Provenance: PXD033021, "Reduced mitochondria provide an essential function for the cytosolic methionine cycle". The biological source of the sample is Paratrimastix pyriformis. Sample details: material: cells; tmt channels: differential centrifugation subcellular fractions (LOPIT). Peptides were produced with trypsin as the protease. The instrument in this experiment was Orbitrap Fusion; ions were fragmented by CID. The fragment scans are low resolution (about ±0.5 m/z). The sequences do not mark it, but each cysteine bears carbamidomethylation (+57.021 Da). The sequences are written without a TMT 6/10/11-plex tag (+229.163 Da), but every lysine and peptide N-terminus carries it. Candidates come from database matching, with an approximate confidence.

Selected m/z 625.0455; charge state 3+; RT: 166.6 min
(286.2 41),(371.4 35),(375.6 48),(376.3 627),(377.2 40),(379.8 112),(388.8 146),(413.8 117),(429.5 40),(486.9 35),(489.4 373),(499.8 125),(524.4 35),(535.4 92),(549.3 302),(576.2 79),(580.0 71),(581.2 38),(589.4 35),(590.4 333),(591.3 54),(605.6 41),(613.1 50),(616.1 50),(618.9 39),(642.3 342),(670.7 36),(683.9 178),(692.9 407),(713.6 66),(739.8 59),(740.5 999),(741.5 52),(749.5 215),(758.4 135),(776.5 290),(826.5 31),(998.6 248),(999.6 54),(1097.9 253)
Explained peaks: 740.5: b11-H2O 2+; 376.3: y1; 692.9: b10 2+; 489.4: y2; 642.3: b9 2+; 590.4: y3; 549.3: b8 2+; 776.5: y4; 1097.9: b8; 998.6: b7; 749.5: b11 2+; 683.9: b10-H2O 2+; 388.8: y4 2+; 758.4: y4-H2O; 499.8: b7 2+; 413.8: b5 2+; 713.6: b4; 591.3: y3 M+1; 999.6: b7 M+1; 377.2: y1 M+1; 524.4: y7 2+; 486.9: y6-H2O 2+; 826.5: b5
Best candidate: LEQILGDVWTLK (99%)
Elemental formula: C82[13C]8H147N17[15N]2O23
Calculated monoisotopic mass: 1872.1126 Da
Precursor mass error: +1.1 ppm
Explained intensity: 85%
Backbone bonds with an ion: 7 of 11
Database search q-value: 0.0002
Species: Paratrimastix pyriformis